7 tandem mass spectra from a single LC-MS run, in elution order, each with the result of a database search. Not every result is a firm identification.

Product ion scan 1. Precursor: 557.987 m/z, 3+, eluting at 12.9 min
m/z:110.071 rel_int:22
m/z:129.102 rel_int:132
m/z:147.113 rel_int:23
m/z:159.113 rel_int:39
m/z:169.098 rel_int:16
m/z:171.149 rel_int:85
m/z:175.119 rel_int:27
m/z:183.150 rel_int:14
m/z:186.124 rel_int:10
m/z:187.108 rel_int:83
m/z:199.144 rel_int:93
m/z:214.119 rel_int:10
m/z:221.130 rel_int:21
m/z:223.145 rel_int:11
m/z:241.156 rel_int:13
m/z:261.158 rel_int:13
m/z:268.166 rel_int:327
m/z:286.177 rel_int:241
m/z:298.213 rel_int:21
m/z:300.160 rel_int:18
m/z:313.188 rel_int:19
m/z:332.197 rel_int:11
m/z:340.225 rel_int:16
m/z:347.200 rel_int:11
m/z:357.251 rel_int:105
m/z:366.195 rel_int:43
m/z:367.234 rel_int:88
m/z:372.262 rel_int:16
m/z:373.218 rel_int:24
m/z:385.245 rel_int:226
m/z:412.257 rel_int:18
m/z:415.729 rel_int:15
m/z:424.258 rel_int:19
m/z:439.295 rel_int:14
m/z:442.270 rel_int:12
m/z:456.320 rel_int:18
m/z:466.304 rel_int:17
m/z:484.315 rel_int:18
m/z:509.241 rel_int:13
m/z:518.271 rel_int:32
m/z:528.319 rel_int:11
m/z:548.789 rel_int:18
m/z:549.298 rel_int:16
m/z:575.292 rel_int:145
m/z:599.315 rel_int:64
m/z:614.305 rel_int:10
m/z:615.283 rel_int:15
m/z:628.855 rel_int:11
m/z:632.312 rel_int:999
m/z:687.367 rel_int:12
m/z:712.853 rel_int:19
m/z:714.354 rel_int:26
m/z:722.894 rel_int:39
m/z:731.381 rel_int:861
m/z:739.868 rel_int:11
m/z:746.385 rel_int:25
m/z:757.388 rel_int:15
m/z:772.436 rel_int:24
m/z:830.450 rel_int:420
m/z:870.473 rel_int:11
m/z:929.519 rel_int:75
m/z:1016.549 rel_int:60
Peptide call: KVAEIKEKFPEPTR
Probability: 90%
Modified residues: none; Formula: C76H126N20O22; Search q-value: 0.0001
Identified fragments: {"175.119": "y1 +R", "373.218": "y3 +PT", "599.315": "y5 +PE", "300.160": "y5++", "746.385": "y6 +F", "687.367": "y11++", "722.894": "y12++ +A", "772.436": "y13++ +V", "528.319": "b9-H2O++"}
Likely interfering peptide: VSVVVGGGNTAR (2+), giving b2 187.108, b3 286.177, b4 385.245, b5 484.315, y5 518.271, y6 575.292, y7 632.312, y8 731.381, y9 830.450, b10 870.473, y10 929.519, y11 1016.549

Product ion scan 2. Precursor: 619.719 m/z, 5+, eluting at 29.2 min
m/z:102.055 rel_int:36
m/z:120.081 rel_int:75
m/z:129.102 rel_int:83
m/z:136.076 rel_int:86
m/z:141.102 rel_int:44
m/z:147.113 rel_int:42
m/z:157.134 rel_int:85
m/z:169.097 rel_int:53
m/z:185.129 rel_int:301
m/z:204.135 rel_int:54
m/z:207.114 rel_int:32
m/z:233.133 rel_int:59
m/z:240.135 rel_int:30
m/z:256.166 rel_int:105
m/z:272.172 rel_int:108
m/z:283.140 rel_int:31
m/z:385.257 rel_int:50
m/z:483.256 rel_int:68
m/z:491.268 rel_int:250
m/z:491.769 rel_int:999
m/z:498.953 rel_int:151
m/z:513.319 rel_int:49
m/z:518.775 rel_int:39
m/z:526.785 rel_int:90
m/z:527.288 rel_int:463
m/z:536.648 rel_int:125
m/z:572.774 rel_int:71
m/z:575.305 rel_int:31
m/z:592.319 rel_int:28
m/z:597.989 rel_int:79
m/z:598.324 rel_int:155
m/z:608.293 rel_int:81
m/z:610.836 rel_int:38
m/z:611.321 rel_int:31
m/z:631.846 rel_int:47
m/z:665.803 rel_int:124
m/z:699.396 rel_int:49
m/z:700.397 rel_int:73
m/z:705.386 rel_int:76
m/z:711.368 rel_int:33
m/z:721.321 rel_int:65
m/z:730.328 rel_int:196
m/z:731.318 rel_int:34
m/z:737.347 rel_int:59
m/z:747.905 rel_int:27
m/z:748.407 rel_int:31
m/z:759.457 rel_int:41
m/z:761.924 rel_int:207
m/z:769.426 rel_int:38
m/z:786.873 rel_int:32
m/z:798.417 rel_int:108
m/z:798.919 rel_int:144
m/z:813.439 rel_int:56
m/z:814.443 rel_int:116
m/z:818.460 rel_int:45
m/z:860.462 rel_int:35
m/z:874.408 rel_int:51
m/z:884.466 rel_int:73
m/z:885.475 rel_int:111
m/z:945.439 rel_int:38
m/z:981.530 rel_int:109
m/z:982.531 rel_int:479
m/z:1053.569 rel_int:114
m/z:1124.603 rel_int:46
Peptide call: ALREIADDHKLFLIEDAAQAHGAEFEGK
Probability: 99%
Modified residues: none; Formula: C137H212N38O44; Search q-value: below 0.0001
Identified fragments: {"147.113": "y1 +K", "204.135": "y2 +G", "737.347": "y7", "874.408": "y8 +H", "945.439": "y9 +A", "572.774": "y11++ +AQ", "608.293": "y12++ +A", "665.803": "y13++ +D", "730.328": "y14++ +E", "786.873": "y15++ +I", "185.129": "b2 +AL", "769.426": "b7", "575.305": "b10++ +DHK", "631.846": "b11++ +L", "705.386": "b12++ +F", "761.924": "b13++ +L", "818.460": "b14++ +I", "129.102": "y1-H2O", "721.321": "y14-H2O++", "157.134": "a2", "102.055": "imm. E", "120.081": "imm. F"}
Likely interfering peptide: LAAPANWQLPR (2+), giving b3 256.166, y2 272.172, y3 385.257, y4 513.319, y5 699.396, y6 813.439, y8 981.530

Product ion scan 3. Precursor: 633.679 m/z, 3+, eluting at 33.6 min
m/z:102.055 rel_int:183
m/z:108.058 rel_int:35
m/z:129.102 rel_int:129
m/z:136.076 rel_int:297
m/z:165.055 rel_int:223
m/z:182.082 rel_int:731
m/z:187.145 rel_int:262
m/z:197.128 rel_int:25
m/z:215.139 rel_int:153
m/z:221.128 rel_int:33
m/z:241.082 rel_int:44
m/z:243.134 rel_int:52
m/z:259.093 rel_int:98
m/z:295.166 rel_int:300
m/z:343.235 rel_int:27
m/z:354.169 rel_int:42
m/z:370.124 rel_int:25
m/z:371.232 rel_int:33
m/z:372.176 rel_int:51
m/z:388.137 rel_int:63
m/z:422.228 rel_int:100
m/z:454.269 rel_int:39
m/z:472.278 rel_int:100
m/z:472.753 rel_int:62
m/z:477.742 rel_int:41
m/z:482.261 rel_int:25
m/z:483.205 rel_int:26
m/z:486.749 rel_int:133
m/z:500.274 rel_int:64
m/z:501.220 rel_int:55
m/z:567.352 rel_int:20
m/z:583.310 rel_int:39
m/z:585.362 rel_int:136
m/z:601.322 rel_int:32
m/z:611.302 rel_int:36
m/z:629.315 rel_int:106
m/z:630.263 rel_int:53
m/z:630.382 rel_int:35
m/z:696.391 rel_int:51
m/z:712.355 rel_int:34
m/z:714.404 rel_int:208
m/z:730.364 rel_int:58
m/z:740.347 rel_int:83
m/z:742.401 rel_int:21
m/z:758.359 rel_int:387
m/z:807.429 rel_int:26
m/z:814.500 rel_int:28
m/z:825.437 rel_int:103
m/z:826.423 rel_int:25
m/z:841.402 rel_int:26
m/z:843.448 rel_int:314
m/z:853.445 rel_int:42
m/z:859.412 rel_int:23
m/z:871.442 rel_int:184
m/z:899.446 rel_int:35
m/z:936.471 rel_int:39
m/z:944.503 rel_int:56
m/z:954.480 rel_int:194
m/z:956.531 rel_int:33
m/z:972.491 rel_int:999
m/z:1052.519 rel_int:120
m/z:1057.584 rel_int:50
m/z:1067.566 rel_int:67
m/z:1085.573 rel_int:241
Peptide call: TFDKVTYTEAIDIAIAK
Probability: 60%
Identified fragments: {"630.382": "y6", "814.500": "y8 +AI", "472.278": "y9++ +E", "129.102": "y1-H2O", "221.128": "a2", "102.055": "imm. E", "136.076": "imm. Y"}
Likely interfering peptide: TLKELEEELY (2+), giving y1 182.082, b2 215.139, y2 295.166, b3 343.235, b5 585.362, b6 714.404, b7 843.448, b8 972.491, y8 1052.519, b9 1085.573

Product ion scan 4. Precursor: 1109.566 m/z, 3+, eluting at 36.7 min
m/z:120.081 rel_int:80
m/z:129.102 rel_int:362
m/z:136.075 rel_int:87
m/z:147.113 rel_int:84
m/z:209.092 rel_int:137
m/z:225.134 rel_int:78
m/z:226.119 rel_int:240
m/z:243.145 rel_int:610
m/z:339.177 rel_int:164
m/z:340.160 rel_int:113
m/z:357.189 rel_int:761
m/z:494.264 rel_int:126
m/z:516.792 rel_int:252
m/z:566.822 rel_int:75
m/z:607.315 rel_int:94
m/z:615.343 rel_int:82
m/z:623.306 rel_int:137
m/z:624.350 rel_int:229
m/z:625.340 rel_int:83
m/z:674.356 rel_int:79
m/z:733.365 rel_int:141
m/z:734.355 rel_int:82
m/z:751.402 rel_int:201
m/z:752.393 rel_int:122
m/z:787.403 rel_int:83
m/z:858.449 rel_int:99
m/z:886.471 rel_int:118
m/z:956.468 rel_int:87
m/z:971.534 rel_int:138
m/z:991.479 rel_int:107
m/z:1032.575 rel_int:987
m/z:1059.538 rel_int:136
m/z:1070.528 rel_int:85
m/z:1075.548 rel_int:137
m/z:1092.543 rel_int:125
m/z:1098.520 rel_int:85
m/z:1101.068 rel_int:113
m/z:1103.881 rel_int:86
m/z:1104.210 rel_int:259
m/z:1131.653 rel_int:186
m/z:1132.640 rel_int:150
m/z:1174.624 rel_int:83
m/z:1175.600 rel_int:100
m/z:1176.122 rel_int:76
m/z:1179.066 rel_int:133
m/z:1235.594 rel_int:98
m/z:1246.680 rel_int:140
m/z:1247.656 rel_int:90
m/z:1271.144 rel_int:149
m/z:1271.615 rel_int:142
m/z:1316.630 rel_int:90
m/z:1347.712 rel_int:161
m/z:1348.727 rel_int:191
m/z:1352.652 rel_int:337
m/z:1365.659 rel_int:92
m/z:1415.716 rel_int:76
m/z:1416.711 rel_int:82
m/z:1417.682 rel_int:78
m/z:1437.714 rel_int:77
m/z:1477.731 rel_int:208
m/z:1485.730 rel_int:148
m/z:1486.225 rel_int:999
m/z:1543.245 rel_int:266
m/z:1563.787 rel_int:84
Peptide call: NKNPGIYALSEEVSFNSETDVPAIKEFAEK
Probability: 90%
Modified residues: none; Formula: C148H228N36O51; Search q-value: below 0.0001
Identified fragments: {"147.113": "y1 +K", "494.264": "y4 +FAE", "623.306": "y5 +E", "751.402": "y6 +K", "1032.575": "y9 +PAI", "516.792": "y9++", "1131.653": "y10 +V", "1246.680": "y11 +D", "1347.712": "y12 +T", "674.356": "y12++", "1563.787": "y14 +SE", "956.468": "y17++ +SFN", "1070.528": "y19++ +EV", "1485.730": "y27++", "243.145": "b2 +NK", "357.189": "b3 +N", "624.350": "b6 +PGI", "787.403": "b7 +Y", "858.449": "b8 +A", "971.534": "b9 +L", "1316.630": "b12 +SEE", "1415.716": "b13 +V", "1098.520": "b20++", "129.102": "y1-H2O", "225.134": "b2-H2O", "226.119": "b2-NH3", "339.177": "b3-H2O", "340.160": "b3-NH3", "607.315": "b6-NH3", "1103.881": "parent-NH3+++", "120.081": "imm. F", "136.075": "imm. Y", "1104.210": "parent-NH3+++ iso1", "1416.711": "b13 iso1"}

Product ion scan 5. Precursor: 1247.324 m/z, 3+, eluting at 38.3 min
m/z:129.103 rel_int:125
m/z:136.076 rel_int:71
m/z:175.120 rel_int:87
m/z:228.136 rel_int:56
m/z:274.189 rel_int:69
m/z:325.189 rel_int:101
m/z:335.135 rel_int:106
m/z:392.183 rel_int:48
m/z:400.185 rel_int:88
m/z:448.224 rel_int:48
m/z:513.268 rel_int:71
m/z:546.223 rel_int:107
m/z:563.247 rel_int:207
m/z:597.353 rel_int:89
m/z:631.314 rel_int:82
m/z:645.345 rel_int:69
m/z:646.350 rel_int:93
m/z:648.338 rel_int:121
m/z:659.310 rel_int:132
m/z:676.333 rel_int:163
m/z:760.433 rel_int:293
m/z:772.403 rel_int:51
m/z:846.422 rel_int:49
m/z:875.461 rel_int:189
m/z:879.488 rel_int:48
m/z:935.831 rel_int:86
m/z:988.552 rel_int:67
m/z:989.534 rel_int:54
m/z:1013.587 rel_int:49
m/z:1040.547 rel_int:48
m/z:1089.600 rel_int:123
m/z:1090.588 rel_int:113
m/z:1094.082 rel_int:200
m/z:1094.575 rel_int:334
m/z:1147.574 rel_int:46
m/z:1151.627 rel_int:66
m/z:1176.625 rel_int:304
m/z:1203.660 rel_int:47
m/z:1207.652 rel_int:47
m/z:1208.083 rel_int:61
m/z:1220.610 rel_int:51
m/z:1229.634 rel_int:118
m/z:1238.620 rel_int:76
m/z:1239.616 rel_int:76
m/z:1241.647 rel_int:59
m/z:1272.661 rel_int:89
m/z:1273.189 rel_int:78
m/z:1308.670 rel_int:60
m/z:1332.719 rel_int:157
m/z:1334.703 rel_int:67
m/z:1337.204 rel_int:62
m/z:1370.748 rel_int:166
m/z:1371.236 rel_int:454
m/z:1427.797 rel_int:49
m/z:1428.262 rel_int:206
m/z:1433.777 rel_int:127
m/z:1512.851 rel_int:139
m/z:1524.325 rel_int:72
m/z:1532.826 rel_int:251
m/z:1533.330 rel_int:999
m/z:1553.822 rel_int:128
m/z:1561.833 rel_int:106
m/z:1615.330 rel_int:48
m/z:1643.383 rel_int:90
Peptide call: LDINGYPLNPVSRNPPNAFVQTGVSTIDGTNTLVR
Probability: 90%
Modified residues: none; Formula: C164H263N47O53; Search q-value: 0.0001
Identified fragments: {"175.120": "y1 +R", "274.189": "y2 +V", "760.433": "y7", "875.461": "y8 +D", "988.552": "y9 +I", "1089.600": "y10 +T", "1176.625": "y11 +S", "1332.719": "y13 +GV", "1433.777": "y14 +T", "1561.833": "y15 +Q", "1094.082": "y21++", "1272.661": "y24++ +SRN", "1370.748": "y26++ +PV", "1532.826": "y29++ +PLN", "513.268": "b5", "676.333": "b6 +Y", "1553.822": "b14", "1040.547": "b19++", "772.403": "y15-H2O++", "1524.325": "y29-NH3++", "659.310": "b6-NH3", "648.338": "a6", "1241.647": "parent-NH3+++", "325.189": "internal PLN", "335.135": "internal NGY", "400.185": "internal DING", "448.224": "internal INGY", "136.076": "imm. Y", "1094.575": "y21++ iso1"}

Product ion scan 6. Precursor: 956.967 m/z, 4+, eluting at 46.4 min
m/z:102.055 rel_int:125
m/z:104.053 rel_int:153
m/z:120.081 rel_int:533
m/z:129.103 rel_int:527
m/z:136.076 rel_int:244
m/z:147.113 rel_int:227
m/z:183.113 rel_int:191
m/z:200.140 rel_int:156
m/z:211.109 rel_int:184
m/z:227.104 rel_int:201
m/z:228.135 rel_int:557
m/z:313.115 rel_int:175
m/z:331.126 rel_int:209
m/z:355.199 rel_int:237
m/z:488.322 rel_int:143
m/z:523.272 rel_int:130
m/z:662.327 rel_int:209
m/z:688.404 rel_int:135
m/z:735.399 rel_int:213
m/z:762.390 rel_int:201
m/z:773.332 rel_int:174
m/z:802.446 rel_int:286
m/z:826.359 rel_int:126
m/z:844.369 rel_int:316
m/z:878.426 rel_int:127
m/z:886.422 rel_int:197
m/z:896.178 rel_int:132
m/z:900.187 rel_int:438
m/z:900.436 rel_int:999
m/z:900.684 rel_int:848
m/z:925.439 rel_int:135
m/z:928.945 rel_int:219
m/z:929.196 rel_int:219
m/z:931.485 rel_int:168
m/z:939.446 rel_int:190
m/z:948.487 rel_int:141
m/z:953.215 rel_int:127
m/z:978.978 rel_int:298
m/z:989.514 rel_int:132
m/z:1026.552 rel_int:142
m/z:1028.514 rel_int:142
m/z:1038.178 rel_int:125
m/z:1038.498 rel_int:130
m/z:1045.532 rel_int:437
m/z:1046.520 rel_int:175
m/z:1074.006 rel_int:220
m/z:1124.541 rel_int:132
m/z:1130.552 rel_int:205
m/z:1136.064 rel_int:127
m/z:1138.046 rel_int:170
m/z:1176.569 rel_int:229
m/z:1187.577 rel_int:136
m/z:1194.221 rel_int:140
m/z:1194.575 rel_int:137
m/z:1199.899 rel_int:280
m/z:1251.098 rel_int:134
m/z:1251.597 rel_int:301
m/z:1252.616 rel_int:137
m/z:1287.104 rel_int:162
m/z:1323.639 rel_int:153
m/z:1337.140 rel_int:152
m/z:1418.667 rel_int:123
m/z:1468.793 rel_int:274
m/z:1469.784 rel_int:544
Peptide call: INPEKMYLYTADDWKYDLLEFMNENAEKNVK
Probability: 99%
Modified residues: none; Formula: C173H258N40O54S2; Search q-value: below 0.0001
Identified fragments: {"147.113": "y1 +K", "488.322": "y4 +KNV", "688.404": "y6 +AE", "802.446": "y7 +N", "931.485": "y8 +E", "1045.532": "y9 +N", "523.272": "y9++", "1176.569": "y10 +M", "1323.639": "y11 +F", "662.327": "y11++", "978.978": "y16++", "1136.064": "y18++ +WK", "1251.098": "y20++ +DD", "1337.140": "y22++ +TA", "1418.667": "y23++ +Y", "1038.178": "y25+++ +YL", "1124.541": "y27+++ +KM", "1199.899": "y29+++ +PE", "900.187": "y29++++", "228.135": "b2 +IN", "989.514": "b8", "1074.006": "b17++", "1130.552": "b18++ +L", "1251.597": "b20++ +LE", "129.103": "y1-H2O", "1028.514": "y9-NH3", "211.109": "b2-NH3", "200.140": "a2", "227.104": "internal PE", "355.199": "internal PEK", "762.390": "internal PEKMYL", "102.055": "imm. E", "104.053": "imm. M", "120.081": "imm. F", "136.076": "imm. Y", "900.436": "y29++++ iso1", "900.684": "y29++++ iso2"}

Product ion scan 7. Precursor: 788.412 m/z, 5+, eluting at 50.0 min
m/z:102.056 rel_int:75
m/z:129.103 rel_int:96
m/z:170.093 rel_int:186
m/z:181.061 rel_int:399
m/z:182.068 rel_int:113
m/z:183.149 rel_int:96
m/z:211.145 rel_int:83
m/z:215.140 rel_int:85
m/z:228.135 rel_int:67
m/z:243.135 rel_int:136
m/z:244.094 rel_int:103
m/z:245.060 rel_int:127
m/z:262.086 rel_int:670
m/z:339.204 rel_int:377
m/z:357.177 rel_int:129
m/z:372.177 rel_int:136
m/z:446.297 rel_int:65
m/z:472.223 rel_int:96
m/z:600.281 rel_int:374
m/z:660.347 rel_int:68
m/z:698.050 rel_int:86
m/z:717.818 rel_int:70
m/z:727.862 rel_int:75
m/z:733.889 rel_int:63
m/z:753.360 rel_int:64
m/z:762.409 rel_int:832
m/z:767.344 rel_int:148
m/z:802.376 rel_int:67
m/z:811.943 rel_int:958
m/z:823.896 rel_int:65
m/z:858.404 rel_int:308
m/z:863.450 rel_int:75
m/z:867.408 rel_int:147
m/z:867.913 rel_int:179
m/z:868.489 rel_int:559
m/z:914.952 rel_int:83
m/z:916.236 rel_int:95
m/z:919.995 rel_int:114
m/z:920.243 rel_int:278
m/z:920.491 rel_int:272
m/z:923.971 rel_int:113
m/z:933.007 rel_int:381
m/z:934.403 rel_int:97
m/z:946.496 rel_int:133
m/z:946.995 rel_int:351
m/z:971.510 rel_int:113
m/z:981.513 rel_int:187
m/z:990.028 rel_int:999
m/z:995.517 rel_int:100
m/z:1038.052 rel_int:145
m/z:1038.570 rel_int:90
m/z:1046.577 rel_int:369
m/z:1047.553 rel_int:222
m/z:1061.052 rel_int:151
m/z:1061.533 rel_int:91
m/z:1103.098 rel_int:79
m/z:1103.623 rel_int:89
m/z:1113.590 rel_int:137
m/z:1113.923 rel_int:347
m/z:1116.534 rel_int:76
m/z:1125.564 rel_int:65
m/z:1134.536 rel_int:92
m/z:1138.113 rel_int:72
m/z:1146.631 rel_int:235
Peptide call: NM(+15.99)PLQPDYEKSDVISILNELVGEYDRSKIESLVK
Probability: 90%
Modified residues: oxidation on M2; Formula: C173H281N43O59S; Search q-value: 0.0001
Identified fragments: {"446.297": "y4", "733.889": "y12++", "762.409": "y13++ +G", "811.943": "y14++ +V", "868.489": "y15++ +L", "933.007": "y16++ +E", "990.028": "y17++ +N", "660.347": "y17+++", "1046.577": "y18++ +L", "698.050": "y18+++", "1103.098": "y19++ +I", "1146.631": "y20++ +S", "1113.590": "y29+++", "262.086": "b2 +NM(+15.99)", "472.223": "b4 +PL", "600.281": "b5 +Q", "717.818": "b12++", "767.344": "b13++ +V", "823.896": "b14++ +I", "867.408": "b15++ +S", "129.103": "y1-H2O", "215.140": "y4-NH3++", "981.513": "y17-NH3++", "1038.052": "y18-NH3++", "1138.113": "y20-NH3++", "245.060": "b2-NH3", "858.404": "b15-H2O++", "914.952": "b16-H2O++", "183.149": "internal PL-CO", "211.145": "internal PL", "228.135": "internal LN", "243.135": "internal EL", "244.094": "internal NE", "339.204": "internal PLQ", "357.177": "internal LNE", "102.056": "imm. E", "867.913": "b15++ iso1", "1113.923": "y29+++ iso1"}

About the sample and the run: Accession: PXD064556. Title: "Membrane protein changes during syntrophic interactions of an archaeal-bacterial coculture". Species in the dataset: Nitratidesulfovibrio vulgaris str. Hildenborough and Methanococcus maripaludis S2. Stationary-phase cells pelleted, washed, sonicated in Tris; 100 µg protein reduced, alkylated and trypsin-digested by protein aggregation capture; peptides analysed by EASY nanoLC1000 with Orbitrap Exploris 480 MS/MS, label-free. Sample conditions: treatment: monoculture; material: whole cells; medium: CCMA medium, anaerobic, 37 °C; time: stationary phase. The peptides result from digestion with trypsin. Run on Orbitrap Exploris 480, fragmented with HCD.